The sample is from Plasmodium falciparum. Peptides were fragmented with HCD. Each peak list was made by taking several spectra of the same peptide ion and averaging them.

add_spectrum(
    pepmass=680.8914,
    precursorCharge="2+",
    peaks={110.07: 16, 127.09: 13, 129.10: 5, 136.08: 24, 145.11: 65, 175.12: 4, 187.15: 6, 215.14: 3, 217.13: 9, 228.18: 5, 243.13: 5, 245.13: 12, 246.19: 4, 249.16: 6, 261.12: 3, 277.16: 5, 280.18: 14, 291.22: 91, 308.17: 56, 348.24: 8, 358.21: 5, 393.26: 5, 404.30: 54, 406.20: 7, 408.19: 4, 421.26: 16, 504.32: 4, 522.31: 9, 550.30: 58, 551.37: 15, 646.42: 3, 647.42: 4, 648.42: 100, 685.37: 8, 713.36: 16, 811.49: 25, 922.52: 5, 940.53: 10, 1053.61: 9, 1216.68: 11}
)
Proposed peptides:
* (itraq4)-YIEYPFLK(itraq4) (prob. 99%)
PTMs: an iTRAQ 4-plex tag on the N-terminus and an iTRAQ 4-plex tag on K8 | Monoisotopic mass: 1359.7682 Da | Matched intensity: 87% | Bond coverage: 7 of 7
Annotation:
291.22 → y1
404.30 → y2
551.37 → y3
648.42 → y4
811.49 → y5
940.53 → y6
1053.61 → y7
308.17 → b1
421.26 → b2
550.30 → b3
713.36 → b4
922.52 → y6-H2O
280.18 → a1
393.26 → a2
522.31 → a3
685.37 → a4
215.14 → internal IE-CO
217.13 → internal PF-CO
243.13 → internal IE
245.13 → internal PF
261.12 → internal YP
358.21 → internal PFL
406.20 → internal IEY
408.19 → internal YPF
136.08 → immonium Y
145.11 → whole tag